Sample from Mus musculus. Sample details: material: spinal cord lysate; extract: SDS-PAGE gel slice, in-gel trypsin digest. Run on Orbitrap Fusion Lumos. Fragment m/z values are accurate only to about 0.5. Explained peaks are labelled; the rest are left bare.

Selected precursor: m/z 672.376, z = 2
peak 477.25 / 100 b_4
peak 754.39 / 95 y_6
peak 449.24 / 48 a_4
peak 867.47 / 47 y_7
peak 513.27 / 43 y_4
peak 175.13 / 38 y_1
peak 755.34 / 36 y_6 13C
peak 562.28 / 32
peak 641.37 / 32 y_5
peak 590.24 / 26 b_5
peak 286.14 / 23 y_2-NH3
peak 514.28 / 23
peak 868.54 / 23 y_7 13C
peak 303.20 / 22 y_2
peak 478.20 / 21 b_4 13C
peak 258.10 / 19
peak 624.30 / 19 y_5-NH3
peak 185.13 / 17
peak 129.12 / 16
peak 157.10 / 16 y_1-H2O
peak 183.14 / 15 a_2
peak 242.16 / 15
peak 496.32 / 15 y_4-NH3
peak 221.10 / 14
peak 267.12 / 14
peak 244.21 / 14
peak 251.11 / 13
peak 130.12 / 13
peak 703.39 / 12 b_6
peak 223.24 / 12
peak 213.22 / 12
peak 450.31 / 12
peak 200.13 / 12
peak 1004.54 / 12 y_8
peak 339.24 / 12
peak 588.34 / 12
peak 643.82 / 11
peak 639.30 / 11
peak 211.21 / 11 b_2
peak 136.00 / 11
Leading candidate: (pyro)-QVEHIIQPLQR
Confidence: very strong
Modified residues: cyclisation to pyroglutamate on the N-terminus; Chemical formula: C60H98N18O17; Theoretical neutral mass: 1342.7357 Da; Share of listed intensity explained: 69%; Cleavages seen: 8 of 10